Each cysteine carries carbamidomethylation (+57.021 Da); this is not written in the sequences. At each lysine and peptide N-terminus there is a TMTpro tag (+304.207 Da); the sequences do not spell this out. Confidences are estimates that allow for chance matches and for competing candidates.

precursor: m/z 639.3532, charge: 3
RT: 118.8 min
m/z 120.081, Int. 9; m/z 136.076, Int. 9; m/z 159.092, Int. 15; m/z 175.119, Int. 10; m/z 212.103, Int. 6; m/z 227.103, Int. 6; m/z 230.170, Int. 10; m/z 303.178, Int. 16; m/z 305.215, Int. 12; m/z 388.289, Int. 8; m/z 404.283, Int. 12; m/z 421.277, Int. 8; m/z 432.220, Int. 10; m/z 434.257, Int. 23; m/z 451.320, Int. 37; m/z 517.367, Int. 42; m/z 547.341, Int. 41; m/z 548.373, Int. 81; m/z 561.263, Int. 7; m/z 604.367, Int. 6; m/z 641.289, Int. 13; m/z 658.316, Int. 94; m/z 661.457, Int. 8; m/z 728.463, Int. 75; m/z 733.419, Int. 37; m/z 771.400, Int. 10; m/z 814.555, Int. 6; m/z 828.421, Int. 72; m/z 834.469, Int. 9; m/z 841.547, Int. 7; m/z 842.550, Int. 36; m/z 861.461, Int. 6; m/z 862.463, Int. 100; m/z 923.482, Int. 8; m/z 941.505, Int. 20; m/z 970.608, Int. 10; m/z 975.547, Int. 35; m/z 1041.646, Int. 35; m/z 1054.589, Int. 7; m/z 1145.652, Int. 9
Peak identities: 862.463 [b4] | 658.316 [y5] | 828.421 [y7] | 547.341 [b2] | 733.419 [b3] | 975.547 [b5] | 434.257 [b1] | 941.505 [y8] | 303.178 [y2] | 159.092 [imm. W] | 641.289 [y5-17] | 305.215 [tag ion] | 432.220 [y3] | 175.119 [y1] | 771.400 [y6] | 1145.652 [b7] | 834.469 [a4] | 561.263 [y4] | 1054.589 [y9] | 227.103 [int. PE]
Peptide: EIWELIGIPEEQR, 99%
Modified residues: only the fixed ones; Calculated mass: 1915.0376 Da; Mass error: +0.1 ppm; Intensity explained: 57%; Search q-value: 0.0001; Source protein: Protein regulator of cytokinesis 1 (Prc1, Q99K43); Residues: 24-36; Neutral mass: 1915.038 Da; Order not shown by the fragments: none

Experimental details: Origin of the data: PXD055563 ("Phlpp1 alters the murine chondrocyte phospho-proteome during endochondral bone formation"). The sample under study is from Mus musculus. The sample: material: chondrocytes; extract: total protein (unenriched); fraction: 04. Proteolysis was carried out with trypsin. Measured on Orbitrap Fusion Lumos.